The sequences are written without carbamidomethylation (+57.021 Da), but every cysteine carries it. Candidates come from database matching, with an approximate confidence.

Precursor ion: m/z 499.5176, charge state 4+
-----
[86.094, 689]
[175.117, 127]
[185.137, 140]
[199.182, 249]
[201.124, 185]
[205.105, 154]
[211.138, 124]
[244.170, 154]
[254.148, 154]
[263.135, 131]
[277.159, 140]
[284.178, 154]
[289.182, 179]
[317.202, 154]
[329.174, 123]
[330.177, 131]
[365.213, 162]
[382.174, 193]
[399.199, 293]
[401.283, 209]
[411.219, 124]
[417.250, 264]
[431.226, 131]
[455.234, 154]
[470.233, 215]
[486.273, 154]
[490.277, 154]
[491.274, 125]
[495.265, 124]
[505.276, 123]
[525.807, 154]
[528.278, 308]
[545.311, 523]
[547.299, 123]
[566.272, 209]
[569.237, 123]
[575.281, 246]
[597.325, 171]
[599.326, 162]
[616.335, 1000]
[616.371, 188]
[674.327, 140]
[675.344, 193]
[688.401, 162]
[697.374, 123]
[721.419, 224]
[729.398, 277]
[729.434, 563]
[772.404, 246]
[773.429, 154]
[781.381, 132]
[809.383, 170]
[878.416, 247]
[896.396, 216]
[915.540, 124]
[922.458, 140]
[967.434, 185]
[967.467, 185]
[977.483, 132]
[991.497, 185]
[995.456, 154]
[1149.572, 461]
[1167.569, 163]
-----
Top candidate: GTLSDEHAGVISVLAQQAAK, very likely, 90%
PTMs: none
Monoisotopic mass: 1994.0433 Da
Backbone bonds with an ion: 8 of 19
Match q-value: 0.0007
Protein: Ragulator complex protein LAMTOR5 (LAMTOR5, O43504)
Protein's organism: Homo sapiens
Stretches of unproven order: G1-V10, A18-K20
Labelled peaks: 616.335 -> y6 | 86.094 -> L/I immonium | 729.434 -> y7 | 545.311 -> y5 | 1149.572 -> b12-H2O | 528.278 -> y5-NH3 | 399.199 -> internal AQQA | 417.250 -> y4 | 575.281 -> b12-H2O 2+ | 201.124 -> y2-NH3 | 967.434 -> b10 | 289.182 -> y3 | 1167.569 -> b12 | 365.213 -> y7 2+ | 599.326 -> y6-NH3 | 688.401 -> y14-NH3 2+ | 244.170 -> a3 | 254.148 -> b3-H2O | 781.381 -> b16-NH3 2+ | 495.265 -> prec-NH3 4+ | 915.540 -> y9

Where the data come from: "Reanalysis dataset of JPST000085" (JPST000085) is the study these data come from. The sample under study is from Homo sapiens. Recorded for this sample: strain: 585A1 induced pluripotent stem cell line; material: cells. For digestion, trypsin was used. Spectra were acquired on TripleTOF 5600.